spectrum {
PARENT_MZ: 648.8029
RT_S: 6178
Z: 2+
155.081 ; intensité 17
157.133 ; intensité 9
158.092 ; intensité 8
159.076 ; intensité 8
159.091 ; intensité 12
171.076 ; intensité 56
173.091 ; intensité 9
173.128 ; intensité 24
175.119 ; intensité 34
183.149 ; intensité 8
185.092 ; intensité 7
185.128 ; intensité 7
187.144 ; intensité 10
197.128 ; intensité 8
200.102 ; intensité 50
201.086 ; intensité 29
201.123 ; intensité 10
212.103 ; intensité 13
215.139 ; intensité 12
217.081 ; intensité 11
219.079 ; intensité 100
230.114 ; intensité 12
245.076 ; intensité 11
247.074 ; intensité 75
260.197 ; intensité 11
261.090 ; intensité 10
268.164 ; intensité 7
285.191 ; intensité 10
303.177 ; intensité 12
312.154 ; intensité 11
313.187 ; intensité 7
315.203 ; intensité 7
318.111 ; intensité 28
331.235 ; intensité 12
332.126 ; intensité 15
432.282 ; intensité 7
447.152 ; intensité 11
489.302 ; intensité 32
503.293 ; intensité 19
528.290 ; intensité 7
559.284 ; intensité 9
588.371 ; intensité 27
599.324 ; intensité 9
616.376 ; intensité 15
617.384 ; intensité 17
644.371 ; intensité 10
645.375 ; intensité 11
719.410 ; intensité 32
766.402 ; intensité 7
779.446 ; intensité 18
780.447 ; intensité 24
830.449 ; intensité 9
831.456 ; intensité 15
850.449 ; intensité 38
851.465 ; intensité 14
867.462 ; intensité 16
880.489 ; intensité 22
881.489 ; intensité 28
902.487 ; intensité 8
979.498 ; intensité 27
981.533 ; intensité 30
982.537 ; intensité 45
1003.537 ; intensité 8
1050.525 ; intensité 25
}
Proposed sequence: DMAEMMVGTALK
How sure: confident
Mods: none; Formula: C53H93N13O18S3; Calculated monoisotopic mass: 1295.5924 Da; Precursor mass error: -0.9 ppm; Intensity explained: 39%; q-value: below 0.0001; Protein match: Sugar ABC transporter, ATP-binding protein (SPO0651, Q5LVP9); Protein positions: 228-239; Neutral mass: 1295.591 Da; Stretches of unproven order: D1-M2, L11-K12
Fragment ions: 212.103 (int(GTA-H2O)) | 219.079 (a2) | 230.114 (int(GTA)) | 247.074 (b2) | 260.197 (y2) | 318.111 (b3) | 331.235 (y3) | 332.126 (int(MAE)) | 432.282 (y4) | 447.152 (b4) | 489.302 (y5) | 588.371 (y6) | 719.410 (y7) | 850.449 (y8) | 979.498 (y9) | 1050.525 (y10)
Probably co-isolated: GAALTTYLSLAGR, 2+, precursor 647.36. Ions: 175.119 (y1) | 200.102 (b3) | 303.177 (y3) | 313.187 (b4) | 503.293 (y5) | 616.376 (y6) | 880.489 (y8) | 981.533 (y9)

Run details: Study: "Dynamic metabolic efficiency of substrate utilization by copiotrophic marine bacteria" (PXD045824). Species in the dataset: Alteromonas macleodii and Ruegeria pomeroyi DSS-3. Protein extracts, tryptic digest; trap and C18 Reprosil-Gold nanoLC column, 190 min formic acid/acetonitrile gradient; Orbitrap Fusion, orbitrap MS1 at 240000 resolution, data-dependent ion-trap MS/MS, label-free. Recorded for this sample: strain: DSS-3; material: cells; medium: acetate. Protease used: trypsin. Instrument used: Orbitrap Fusion.